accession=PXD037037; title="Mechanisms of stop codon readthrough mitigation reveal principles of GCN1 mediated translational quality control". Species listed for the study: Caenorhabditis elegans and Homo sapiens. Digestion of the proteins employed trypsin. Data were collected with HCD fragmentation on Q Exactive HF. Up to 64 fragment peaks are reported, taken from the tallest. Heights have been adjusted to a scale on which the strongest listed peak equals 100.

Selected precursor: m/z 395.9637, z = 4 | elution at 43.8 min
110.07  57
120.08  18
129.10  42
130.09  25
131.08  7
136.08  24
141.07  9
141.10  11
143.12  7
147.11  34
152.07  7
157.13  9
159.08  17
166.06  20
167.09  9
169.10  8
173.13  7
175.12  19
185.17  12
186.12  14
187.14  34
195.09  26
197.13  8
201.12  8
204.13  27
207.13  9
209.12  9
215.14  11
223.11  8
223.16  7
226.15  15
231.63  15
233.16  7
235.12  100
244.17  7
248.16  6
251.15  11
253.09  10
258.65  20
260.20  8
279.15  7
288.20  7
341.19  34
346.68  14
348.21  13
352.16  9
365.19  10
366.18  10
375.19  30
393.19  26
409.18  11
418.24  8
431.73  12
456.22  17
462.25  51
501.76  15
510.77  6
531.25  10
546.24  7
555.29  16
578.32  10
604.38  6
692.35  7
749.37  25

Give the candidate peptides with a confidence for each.
PHLNVGTIGHVDHGK, very high

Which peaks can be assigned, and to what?
235.12 (b2), 110.07 (imm H), 462.25 (b4), 129.10 (y1-18), 147.11 (y1), 341.19 (y3), 187.14 (internal TI-28), 375.19 (y7^2+), 204.13 (y2), 195.09 (internal GH), 749.37 (y7), 130.09 (y1-17), 159.08 (internal GT), 456.22 (y4), 555.29 (y5), 501.76 (y10-18^2+), 231.63 (b4^2+), 186.12 (y2-18), 346.68 (y6^2+), 348.21 (b3), 431.73 (y8^2+), 409.18 (internal GHVD), 251.15 (internal HL), 215.14 (internal TI), 253.09 (internal DH), 366.18 (y7-18^2+), 365.19 (internal HLN), 352.16 (internal HVD), 141.07 (internal GT-18), 207.13 (a2), 167.09 (internal GH-28), 197.13 (internal TI-18), 223.16 (internal HL-28), 692.35 (y6), 131.08 (internal GT-28), 510.77 (y10^2+)